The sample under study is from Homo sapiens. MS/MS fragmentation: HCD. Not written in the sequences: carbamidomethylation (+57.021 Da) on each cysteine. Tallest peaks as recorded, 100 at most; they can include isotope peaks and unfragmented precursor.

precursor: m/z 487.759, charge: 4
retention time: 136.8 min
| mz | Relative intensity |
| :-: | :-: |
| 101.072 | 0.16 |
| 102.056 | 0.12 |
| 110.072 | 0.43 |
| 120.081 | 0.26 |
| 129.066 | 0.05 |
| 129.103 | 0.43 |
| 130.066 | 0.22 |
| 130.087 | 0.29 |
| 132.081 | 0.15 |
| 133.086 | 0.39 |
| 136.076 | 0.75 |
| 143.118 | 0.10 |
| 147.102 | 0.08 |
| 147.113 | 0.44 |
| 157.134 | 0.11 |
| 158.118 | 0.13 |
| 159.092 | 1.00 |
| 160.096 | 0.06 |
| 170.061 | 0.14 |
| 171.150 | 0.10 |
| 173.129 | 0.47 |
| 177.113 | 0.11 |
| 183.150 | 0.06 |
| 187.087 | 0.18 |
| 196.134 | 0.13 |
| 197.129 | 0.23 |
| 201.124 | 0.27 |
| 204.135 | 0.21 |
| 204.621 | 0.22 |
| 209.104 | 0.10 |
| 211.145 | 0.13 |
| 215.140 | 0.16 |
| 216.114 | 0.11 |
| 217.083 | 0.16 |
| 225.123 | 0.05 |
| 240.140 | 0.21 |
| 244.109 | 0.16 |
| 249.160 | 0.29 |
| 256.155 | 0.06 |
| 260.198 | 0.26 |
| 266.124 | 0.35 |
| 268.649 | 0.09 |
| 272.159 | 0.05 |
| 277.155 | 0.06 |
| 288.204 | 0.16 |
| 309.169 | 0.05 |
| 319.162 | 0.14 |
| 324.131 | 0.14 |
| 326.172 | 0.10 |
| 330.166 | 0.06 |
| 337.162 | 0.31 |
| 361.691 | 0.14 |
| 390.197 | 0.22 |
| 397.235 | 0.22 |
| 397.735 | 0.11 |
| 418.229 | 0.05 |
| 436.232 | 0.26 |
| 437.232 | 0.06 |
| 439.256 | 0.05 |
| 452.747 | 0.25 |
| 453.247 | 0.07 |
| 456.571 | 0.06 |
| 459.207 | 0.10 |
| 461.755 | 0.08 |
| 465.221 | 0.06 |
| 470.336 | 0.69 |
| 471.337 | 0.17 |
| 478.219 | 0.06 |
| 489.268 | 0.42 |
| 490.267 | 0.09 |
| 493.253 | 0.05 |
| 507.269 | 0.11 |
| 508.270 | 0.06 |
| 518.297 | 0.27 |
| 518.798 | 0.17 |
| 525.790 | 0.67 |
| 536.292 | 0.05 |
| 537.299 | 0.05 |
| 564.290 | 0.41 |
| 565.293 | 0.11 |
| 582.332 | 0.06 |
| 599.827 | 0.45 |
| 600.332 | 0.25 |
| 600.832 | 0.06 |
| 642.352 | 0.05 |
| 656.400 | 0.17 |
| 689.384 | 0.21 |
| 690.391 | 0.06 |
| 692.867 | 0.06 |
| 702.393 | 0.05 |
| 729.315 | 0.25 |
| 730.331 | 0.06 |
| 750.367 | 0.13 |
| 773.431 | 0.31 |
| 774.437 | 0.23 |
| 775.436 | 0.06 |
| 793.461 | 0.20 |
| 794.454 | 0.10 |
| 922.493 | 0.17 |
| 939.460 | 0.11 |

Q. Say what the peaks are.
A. a2 at 101.072; imm. E at 102.056; imm. H at 110.072; b2 at 129.066; y1-18 at 129.103; y1-17 at 130.087; imm. Y at 136.076; y1 at 147.113; imm. W at 159.092; imm. W M+1 at 160.096; internal-PL-28 at 183.150; internal-HA at 209.104; internal-PL at 211.145; internal-GW-28 at 216.114; internal-GW at 244.109; internal-YL-28 at 249.160; y2 at 260.198; b3 at 266.124; internal-YL at 277.155; a4 at 309.169; internal-HAD at 324.131; internal-DPL at 326.172; b4 at 337.162; y7^2 at 397.235; y7^2 M+1 at 397.735; b5 at 436.232; b5 M+1 at 437.232; internal-DPLL at 439.256; y8-18^2 at 452.747; y8-18^2 M+1 at 453.247; y8^2 at 461.755; y4 at 470.336; y4 M+1 at 471.337; b6 at 507.269; b6 M+1 at 508.270; y9^2 at 518.297; y9^2 M+1 at 518.798; a7 at 536.292; b7 at 564.290; b7 M+1 at 565.293; y10^2 at 599.827; y10^2 M+1 at 600.332; y10^2 M+2 at 600.832; y6 at 656.400; y11^2 at 692.867; b8 at 750.367; y7 at 793.461; y8 at 922.493

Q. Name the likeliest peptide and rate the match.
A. AGHAVAGWYLEHADPLLK - 99%